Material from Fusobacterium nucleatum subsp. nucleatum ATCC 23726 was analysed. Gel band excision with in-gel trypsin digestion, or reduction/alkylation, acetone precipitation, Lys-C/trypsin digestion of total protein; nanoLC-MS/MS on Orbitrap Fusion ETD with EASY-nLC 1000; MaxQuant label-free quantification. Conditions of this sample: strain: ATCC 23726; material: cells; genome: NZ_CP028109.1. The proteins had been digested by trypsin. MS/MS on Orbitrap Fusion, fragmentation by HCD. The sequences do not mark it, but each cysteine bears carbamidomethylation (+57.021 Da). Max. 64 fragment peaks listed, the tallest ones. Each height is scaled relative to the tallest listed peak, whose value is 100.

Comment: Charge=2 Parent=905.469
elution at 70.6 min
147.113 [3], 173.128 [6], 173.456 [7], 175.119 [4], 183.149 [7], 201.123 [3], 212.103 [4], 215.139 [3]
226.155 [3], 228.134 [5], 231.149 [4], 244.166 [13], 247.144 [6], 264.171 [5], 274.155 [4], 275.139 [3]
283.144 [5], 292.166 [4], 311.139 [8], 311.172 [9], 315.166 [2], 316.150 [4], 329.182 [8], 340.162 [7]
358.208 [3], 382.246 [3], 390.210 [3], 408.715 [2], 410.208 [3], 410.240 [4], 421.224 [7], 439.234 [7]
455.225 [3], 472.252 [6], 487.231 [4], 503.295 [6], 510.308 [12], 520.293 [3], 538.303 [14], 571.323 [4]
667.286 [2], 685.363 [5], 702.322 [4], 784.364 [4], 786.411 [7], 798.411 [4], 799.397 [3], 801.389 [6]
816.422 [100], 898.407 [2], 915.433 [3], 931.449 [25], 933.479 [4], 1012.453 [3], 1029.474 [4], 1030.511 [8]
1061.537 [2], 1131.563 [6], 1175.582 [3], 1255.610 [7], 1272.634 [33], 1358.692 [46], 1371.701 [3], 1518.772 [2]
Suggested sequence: KYFVPNQFTNVNNPK - 0.99
PTMs: none
Matched intensity: 38%
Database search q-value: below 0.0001
Protein match: cysteine synthase (cysK, D5RBE8)
Protein positions: 136-150
Order taken from the database: K1-Y2
Labelled peaks: [(1272.634, "y11"), (538.303, "b4"), (244.166, "y2"), (510.308, "a4"), (311.172, "internal-VPN"), (1255.610, "y11-NH3"), (340.162, "internal-PNQ"), (439.234, "b3"), (421.224, "b3-H2O"), (786.411, "y7"), (472.252, "y4"), (264.171, "a2"), (685.363, "y6"), (274.155, "b2-H2O"), (933.479, "y8"), (702.322, "internal-PNQFTN"), (571.323, "y5"), (292.166, "b2"), (487.231, "internal-PNQF"), (520.293, "b4-H2O"), (1175.582, "y10"), (147.113, "y1"), (275.139, "b2-NH3"), (1371.701, "y12"), (226.155, "y2-H2O"), (358.208, "y3"), (410.208, "internal-YFV"), (455.225, "y4-NH3"), (1061.537, "y9"), (315.166, "internal-TNV"), (1518.772, "y13")]